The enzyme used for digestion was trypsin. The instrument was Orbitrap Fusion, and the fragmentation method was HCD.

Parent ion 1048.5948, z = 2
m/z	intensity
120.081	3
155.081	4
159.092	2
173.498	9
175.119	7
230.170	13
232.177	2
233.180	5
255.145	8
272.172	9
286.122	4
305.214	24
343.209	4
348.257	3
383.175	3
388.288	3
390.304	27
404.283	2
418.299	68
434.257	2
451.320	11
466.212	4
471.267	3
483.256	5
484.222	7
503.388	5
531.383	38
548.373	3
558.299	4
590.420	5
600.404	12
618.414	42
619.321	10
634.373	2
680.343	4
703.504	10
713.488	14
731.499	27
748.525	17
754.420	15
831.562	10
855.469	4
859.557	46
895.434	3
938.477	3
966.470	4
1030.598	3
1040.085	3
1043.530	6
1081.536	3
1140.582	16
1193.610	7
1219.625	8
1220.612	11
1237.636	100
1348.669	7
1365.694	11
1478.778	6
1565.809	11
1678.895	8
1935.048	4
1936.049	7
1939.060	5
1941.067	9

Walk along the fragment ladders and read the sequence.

The neutral mass is 2095.175 Da for the 2+ precursor at m/z 1048.5948.

y ladder, starting at 19.018 for water plus a proton, read from the C-terminus:
y1 175.119: +156.101 = R
y2 272.172: +97.053 = P
y3 343.209: +71.037 = A
y4 471.267: +128.058 = Q
y5 558.299: +87.032 = S
y7 754.420: +196.121 = a gap that fits P + V (order open)
y8 855.469: +101.049 = T
y10 1043.530: +188.061 = a gap that fits G + M, or S + T (order open)
y11 1140.582: +97.052 = P
y12 1237.636: +97.054 = P
y13 1365.694: +128.058 = Q
y14 1478.778: +113.084 = L/I
y15 1565.809: +87.031 = S
y16 1678.895: +113.086 = L/I
Beyond the last y ion, up to the whole peptide (MH+): 417.29 = L/I with the terminal +304.21

Starting from a proton (1.007), the b series reads from the N-terminus:
b1 418.299: +417.292 = L/I with the terminal +304.21
b2 531.383: +113.084 = L/I
b3 618.414: +87.031 = S
b4 731.499: +113.085 = L/I
b5 859.557: +128.058 = Q

Putting the steps together: (tmtpro)-LLSLQPP<188.061>T<196.121>SQAPR. This is not a full sequence. L = Leu or Ile.

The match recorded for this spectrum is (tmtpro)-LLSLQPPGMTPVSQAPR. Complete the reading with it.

188.061 = GM (calculated 188.062)
196.121 = PV (calculated 196.121)
Whole peptide: calculated 2095.178 Da, measured 2095.175.

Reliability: confident
Fragment annotation:
y1+: 175.119
y2+: 272.172
y3+: 343.209
y4+: 471.267
y5+: 558.299
y7+: 754.420
y8+: 855.469
y10+: 1043.530
y11+: 1140.582
y12+: 1237.636
y12++: 619.321
y13+: 1365.694
y14+: 1478.778
y15+: 1565.809
y16+: 1678.895
b1+: 418.299
b2+: 531.383
b3+: 618.414
b4+: 731.499
b5+: 859.557
y2-NH3+: 255.145
y12-H2O+: 1219.625
y12-NH3+: 1220.612
y13-NH3+: 1348.669
b3-H2O+: 600.404
b4-H2O+: 713.488
a1+: 390.304
a2+: 503.388
a3+: 590.420
a4+: 703.504
a5+: 831.562
prec-NH3++: 1040.085
internal PG: 155.081
internal PGM: 286.122
internal PPGM: 383.175
internal PVSQA: 483.256
internal PPGMT: 484.222
intact tag: 305.214